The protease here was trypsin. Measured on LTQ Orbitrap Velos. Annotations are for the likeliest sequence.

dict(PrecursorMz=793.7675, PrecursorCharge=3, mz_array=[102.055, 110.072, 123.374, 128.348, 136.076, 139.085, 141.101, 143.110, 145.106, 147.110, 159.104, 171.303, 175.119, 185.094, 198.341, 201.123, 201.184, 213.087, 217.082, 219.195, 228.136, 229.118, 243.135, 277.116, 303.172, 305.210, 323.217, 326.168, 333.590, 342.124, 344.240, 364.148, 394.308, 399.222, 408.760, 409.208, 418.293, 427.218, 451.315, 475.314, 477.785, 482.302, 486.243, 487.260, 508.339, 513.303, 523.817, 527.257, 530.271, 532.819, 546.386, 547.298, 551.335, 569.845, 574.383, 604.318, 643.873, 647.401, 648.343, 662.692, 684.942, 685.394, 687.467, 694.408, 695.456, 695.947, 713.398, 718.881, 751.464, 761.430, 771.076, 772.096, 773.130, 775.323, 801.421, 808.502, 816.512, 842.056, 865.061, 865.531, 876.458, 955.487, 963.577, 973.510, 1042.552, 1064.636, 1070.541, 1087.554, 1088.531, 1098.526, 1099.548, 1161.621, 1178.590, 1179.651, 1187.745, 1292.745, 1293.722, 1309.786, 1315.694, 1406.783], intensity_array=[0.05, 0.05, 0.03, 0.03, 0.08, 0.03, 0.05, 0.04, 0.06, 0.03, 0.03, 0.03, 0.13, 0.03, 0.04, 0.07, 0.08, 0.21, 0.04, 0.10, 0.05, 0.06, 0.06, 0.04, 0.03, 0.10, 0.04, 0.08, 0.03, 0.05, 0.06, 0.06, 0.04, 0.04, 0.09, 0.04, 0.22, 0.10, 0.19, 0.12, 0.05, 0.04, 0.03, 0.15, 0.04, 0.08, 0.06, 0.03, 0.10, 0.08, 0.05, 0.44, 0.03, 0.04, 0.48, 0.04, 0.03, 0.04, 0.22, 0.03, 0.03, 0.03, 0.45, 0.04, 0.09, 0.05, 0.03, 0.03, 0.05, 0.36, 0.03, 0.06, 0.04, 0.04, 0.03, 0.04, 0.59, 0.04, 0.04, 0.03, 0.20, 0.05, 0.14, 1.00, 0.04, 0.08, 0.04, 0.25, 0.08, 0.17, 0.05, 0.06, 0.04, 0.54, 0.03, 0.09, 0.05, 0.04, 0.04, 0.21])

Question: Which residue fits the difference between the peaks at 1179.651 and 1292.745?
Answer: The residue matching the gap of 113.094 is leucine or isoleucine (L/I), residue mass 113.084.

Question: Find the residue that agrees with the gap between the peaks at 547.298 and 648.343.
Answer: The separation is 101.045, consistent with threonine (T) at residue mass 101.048.

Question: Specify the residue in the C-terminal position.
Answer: Arginine (R).

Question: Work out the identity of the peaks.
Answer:
175.119 y(1)
201.123 DL-CO internal
213.087 PD internal
217.082 TD internal
228.136 LN internal
229.118 DL internal
243.135 IQ[Deamidated] internal
277.116 Q[Deamidated]F internal
303.172 y(2)
305.210 cleaved tag
326.168 PDL internal
364.148 FTD internal
399.222 GVIQ[Deamidated] internal
418.293 b(1)
427.218 PDLT internal
475.314 b(2)
487.260 y(8)^2
530.271 y(4)-NH3
546.386 a(3)
547.298 y(4)
574.383 b(3)
648.343 y(5)
687.467 b(4)
761.430 y(6)
816.512 b(5)
876.458 y(7)
955.487 y(8)-H2O
963.577 b(6)
973.510 y(8)
1064.636 b(7)
1070.541 y(9)-NH3
1087.554 y(9)
1179.651 b(8)
1292.745 b(9)
1406.783 b(10)

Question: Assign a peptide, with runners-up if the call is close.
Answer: [iTRAQ8plex]-LGVIQ[Deamidated]FTDLNPDLTPFQR - 99%

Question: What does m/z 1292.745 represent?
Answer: The ion observed at m/z 1292.745 is b(9). It represents the first 9 residues (LGVIQFTDL), charge 1+.

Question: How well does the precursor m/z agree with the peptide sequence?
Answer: +0.8 ppm, based on a calculated m/z of 793.7669.

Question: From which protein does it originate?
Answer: V-type proton ATPase subunit a (PHATRDRAFT_28794, B7G3I2), residues 32 to 49.